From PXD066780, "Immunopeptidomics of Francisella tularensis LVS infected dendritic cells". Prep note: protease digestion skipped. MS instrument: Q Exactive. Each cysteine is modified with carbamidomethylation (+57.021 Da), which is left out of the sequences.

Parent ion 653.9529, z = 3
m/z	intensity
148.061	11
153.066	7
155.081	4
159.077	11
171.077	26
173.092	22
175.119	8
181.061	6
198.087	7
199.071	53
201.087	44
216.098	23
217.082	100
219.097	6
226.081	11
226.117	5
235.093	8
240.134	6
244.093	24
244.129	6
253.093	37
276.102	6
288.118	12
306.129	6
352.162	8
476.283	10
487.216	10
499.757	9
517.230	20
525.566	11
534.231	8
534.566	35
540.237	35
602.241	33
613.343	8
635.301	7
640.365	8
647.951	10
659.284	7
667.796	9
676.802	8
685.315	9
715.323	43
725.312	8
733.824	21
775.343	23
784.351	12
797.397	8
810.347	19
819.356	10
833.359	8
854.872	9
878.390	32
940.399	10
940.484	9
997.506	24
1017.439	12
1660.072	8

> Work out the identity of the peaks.
y2+ at 235.093, y3+ at 306.129, b2+ at 244.093, b4+ at 487.216, b5+ at 602.241, b6+ at 715.323, b7+ at 878.390, b12++ at 676.802, b13++ at 733.824, b14++ at 784.351, y2-H2O+ at 217.082, y3-H2O+ at 288.118, b2-H2O+ at 226.081, b12-H2O++ at 667.796, b13-NH3++ at 725.312, b14-H2O++ at 775.343, b15-NH3++ at 819.356, b16-NH3++ at 854.872, a2+ at 216.098, prec-H2O+++ at 647.951, int. SA at 159.077, int. AE-CO at 173.092, int. AE at 201.087, int. KD at 244.129

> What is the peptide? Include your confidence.
NEKDDLYKDSSGNTSAES
Assignment confidence: confident

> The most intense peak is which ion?
m/z 217.082 is due to y2-H2O+, that is, the last 2 residues (ES), charge 1+ after loss of water.

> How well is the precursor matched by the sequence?
The calculated m/z comes out at 653.9520, for an error of +1.4 ppm.

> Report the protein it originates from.
Trans-Golgi network integral membrane protein 1 (Tgoln1, Q62313, Mus musculus), residues 281 to 298; it is shared, with other genes numbering 1.

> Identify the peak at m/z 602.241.
At m/z 602.241: b5+, corresponding to the first 5 residues (NEKDD), charge 1+.